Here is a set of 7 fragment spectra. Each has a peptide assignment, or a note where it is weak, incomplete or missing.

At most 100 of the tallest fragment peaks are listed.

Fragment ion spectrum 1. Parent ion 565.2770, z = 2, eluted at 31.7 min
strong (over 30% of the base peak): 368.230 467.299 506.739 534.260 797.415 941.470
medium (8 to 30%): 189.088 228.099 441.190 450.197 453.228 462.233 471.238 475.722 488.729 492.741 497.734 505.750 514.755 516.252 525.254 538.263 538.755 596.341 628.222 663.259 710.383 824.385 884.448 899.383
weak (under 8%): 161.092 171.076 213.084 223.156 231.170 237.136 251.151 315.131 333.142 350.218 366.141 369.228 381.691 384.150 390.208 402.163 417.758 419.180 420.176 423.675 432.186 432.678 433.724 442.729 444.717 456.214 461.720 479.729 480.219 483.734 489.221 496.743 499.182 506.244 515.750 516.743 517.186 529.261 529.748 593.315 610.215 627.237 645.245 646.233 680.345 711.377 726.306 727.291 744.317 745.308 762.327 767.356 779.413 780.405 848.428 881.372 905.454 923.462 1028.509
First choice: TSGSSNEVHIV
Confidence in the match: almost certain
Theoretical neutral mass: 1128.5411 Da | Precursor mass error: -1.5 ppm | Species: Plasmodium falciparum | Cleavage: one end was not made by the enzyme
Ion assignments: y2 +IV (231.17); y3 +H (368.23); y4 +V (467.30); y5 +E (596.34); y6 +N (710.38); y7 +S (797.42); y8 +S (884.45); y8++ (442.73); y9 +G (941.47); y9++ (471.24); y10 +S (1028.51); y10++ (514.76); b2 +TS (189.09); b4 +GS (333.14); b5 +S (420.18); b7 +NE (663.26); b8 +V (762.33); b9 +H (899.38); b9++ (450.20); b10++ +I (506.74); y3-H2O (350.22); y7-H2O (779.41); y7-H2O++ (390.21); y8-H2O++ (433.72); y9-H2O (923.46); y9-H2O++ (462.23); y10-H2O++ (505.75); y10-NH3++ (506.24); b2-H2O (171.08); b3-H2O (228.10); b4-H2O (315.13); b5-H2O (402.16); b6-NH3 (517.19); b7-H2O (645.25); b7-NH3 (646.23); b8-H2O (744.32); b9-H2O (881.37); b9-H2O++ (441.19); b10-H2O++ (497.73); a2 (161.09); HI-CO internal (223.16); VH internal (237.14); HI internal (251.15); NEVH internal (480.22)

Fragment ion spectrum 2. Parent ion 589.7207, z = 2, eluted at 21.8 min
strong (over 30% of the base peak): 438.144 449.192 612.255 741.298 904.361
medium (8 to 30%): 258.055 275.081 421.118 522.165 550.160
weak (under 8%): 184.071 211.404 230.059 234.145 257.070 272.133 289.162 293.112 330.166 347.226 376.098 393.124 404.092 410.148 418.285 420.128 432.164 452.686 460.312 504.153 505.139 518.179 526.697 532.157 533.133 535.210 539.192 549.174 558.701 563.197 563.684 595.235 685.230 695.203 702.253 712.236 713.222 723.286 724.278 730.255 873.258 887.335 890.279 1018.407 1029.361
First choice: C[Carbamidomethyl]NYEYC[Carbamidomethyl]NR
Confidence in the match: almost certain
Theoretical neutral mass: 1177.4281 Da | Precursor mass error: -1.0 ppm | Species: Plasmodium falciparum | Cleavage: one end was not made by the enzyme
Ion assignments: y2 +NR (289.16); y3 +C[Carbamidomethyl] (449.19); y4 +Y (612.26); y5 +E (741.30); y6 +Y (904.36); y6++ (452.69); y7 +N (1018.41); b2 +C[Carbamidomethyl]N (275.08); b3 +Y (438.14); b5 +EY (730.26); b6 +C[Carbamidomethyl] (890.28); y2-NH3 (272.13); y3-NH3 (432.16); y4-NH3 (595.24); y5-H2O (723.29); y5-NH3 (724.28); y6-NH3 (887.34); b2-H2O (257.07); b2-NH3 (258.06); b3-NH3 (421.12); b4-H2O (549.17); b4-NH3 (550.16); b5-H2O (712.24); b5-NH3 (713.22); b6-NH3 (873.26); a3 (410.15); a5 (702.25); YE internal (293.11)

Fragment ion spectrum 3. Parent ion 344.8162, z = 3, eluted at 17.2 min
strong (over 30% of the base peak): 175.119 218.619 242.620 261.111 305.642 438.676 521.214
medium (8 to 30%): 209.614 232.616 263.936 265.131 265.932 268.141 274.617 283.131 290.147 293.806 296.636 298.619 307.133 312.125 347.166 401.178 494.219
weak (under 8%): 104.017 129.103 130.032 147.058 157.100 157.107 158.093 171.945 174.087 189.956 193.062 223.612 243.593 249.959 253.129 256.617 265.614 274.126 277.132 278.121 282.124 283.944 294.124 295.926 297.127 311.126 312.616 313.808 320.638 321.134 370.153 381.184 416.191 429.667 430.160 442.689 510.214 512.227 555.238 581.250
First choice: GVHSMC[Propionamide]GDR
Confidence in the match: highly likely
Theoretical neutral mass: 1031.4277 Da | Precursor mass error: -0.9 ppm | Species: Plasmodium falciparum
Ion assignments: y1 +R (175.12); y2 +D (290.15); y3 +G (347.17); y3++ (174.09); y4 +C[Propionamide] (521.21); y4++ (261.11); y6++ +SM (370.15); y7++ +H (438.68); b2 +GV (157.10); b4 +HS (381.18); b5 +M (512.23); b5++ (256.62); b8++ +C[Propionamide]GD (429.67); y1-H2O (157.11); y1-NH3 (158.09); y7-NH3++ (430.16); b5-H2O (494.22); a2 (129.10)

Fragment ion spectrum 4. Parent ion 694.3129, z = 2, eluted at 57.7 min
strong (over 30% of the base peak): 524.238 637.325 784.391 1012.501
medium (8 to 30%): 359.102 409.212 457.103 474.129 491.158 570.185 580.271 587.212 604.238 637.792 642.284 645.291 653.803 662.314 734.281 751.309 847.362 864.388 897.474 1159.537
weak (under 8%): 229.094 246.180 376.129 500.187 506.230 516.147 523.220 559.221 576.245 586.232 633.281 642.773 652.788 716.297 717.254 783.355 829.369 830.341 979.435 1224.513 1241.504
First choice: NNM[Oxidation]DLFIDM[Dioxidation]VK
Confidence in the match: highly likely
Theoretical neutral mass: 1386.6159 Da | Precursor mass error: -3.4 ppm | Species: Plasmodium falciparum
Ion assignments: y2 +VK (246.18); y3 +M[Dioxidation] (409.21); y4 +D (524.24); y5 +I (637.33); y6 +F (784.39); y7 +L (897.47); y8 +D (1012.50); y9 +M[Oxidation] (1159.54); y9++ (580.27); b2 +NN (229.09); b3 +M[Oxidation] (376.13); b4 +D (491.16); b5 +L (604.24); b6 +F (751.31); b7 +I (864.39); b10 +DM[Dioxidation]V (1241.50); y4-H2O (506.23); b3-NH3 (359.10); b4-NH3 (474.13); b5-H2O (586.23); b5-NH3 (587.21); b6-NH3 (734.28); b7-NH3 (847.36); a5 (576.25); prec-CH4SO++ (662.31); M[Oxidation]DLF internal (523.22)

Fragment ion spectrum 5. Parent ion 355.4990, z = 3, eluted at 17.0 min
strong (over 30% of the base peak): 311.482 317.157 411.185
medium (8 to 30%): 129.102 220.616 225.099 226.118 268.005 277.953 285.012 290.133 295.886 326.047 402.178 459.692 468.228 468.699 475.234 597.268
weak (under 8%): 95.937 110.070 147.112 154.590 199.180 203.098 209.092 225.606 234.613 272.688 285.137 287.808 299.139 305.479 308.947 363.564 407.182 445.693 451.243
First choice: DKSHEC[Propionamide]FK
Confidence in the match: about even
Ion assignments: y1 +K (147.11); y6++ (411.19); y7++ +K (475.23); y7+++ (317.16); b4 (468.23); b4++ (234.61); b5 +E (597.27); b5++ (299.14); b7++ +C[Propionamide]F (459.69); y1-H2O (129.10); y6-H2O++ (402.18); b2-H2O (226.12); b4-H2O++ (225.61); b5-H2O++ (290.13); immonium H (110.07)

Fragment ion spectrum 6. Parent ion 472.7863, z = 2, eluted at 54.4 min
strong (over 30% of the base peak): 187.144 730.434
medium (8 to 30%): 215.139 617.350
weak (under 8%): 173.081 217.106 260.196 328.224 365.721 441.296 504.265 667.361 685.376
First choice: TIIIDEIK
Confidence in the match: almost certain
Theoretical neutral mass: 943.5590 Da | Precursor mass error: -1.0 ppm | Species: Plasmodium falciparum
Ion assignments: y2 +IK (260.20); y4 +DE (504.27); y5 +I (617.35); y6 +I (730.43); y6++ (365.72); b2 +TI (215.14); b3 +I (328.22); b6 +IDE (685.38); b6-H2O (667.36); a2 (187.14)

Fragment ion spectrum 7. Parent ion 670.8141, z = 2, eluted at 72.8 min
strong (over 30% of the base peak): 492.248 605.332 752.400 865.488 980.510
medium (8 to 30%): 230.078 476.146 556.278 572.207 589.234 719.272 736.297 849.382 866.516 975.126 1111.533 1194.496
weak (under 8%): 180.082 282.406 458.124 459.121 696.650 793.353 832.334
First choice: N[Deamidated]NMDLFIDMVK
Confidence in the match: about even
Next best: NN[Deamidated]MDLFIDMVK, about even
Species: Plasmodium falciparum
Ion assignments (first sequence): y4 (492.25); y5 +I (605.33); y6 +F (752.40); y7 +L (865.49); y8 +D (980.51); y9++ +M (556.28); b2 +N[Deamidated]N (230.08); b4 +MD (476.15); b5 +L (589.23); b6 +F (736.30); b7 +I (849.38); b4-NH3 (459.12); b5-NH3 (572.21); b6-NH3 (719.27)

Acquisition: organism=Plasmodium falciparum 3D7. Protein cleavage by trypsin. The fragmentation method was CID, and the measurements were made on Orbitrap Fusion Lumos.